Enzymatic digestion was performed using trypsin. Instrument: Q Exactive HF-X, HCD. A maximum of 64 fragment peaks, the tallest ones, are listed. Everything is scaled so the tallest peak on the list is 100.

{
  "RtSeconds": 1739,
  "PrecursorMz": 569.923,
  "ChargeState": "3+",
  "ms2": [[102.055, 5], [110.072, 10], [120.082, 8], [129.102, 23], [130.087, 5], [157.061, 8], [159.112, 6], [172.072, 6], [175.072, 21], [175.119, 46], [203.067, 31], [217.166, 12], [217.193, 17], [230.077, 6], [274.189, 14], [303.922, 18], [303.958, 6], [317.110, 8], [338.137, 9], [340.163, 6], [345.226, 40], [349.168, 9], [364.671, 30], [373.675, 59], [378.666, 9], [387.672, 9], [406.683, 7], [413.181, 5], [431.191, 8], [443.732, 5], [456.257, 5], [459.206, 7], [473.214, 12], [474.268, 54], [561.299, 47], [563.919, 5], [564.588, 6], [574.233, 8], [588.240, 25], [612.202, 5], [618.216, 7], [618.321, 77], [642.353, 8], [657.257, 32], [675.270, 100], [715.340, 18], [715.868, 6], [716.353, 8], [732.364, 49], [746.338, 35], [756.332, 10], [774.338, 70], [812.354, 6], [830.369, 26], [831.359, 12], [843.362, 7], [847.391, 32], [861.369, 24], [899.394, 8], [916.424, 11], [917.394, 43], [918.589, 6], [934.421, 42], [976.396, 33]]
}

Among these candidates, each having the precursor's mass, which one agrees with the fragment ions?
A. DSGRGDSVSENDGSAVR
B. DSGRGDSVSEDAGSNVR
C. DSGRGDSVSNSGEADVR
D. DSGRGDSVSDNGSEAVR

The answer is D.

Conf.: 99%
Interpreted peaks:
* 102.055 = Imm-E
* 172.072 = int(NG)
* 175.072 = a2
* 175.119 = y1
* 203.067 = b2
* 230.077 = int(DN)
* 274.189 = y2
* 317.110 = int(SDN)
* 338.137 = b7^2+
* 345.226 = y3
* 378.666 = b8-H2O^2+
* 387.672 = b8^2+
* 431.191 = b9^2+
* 456.257 = y4-H2O
* 459.206 = y9-NH3^2+
* 473.214 = b5
* 474.268 = y4
* 561.299 = y5
* 563.919 = precursor-H2O^3+
* 574.233 = b12^2+
* 588.240 = b6
* 618.321 = y6
* 657.257 = b7-H2O
* 675.270 = b7
* 715.340 = y7-NH3
* 732.364 = y7
* 756.332 = b8-H2O
* 774.338 = b8
* 830.369 = y8-NH3
* 843.362 = b9-H2O
* 847.391 = y8
* 861.369 = b9
* 917.394 = y9-NH3
* 934.421 = y9
* 976.396 = b10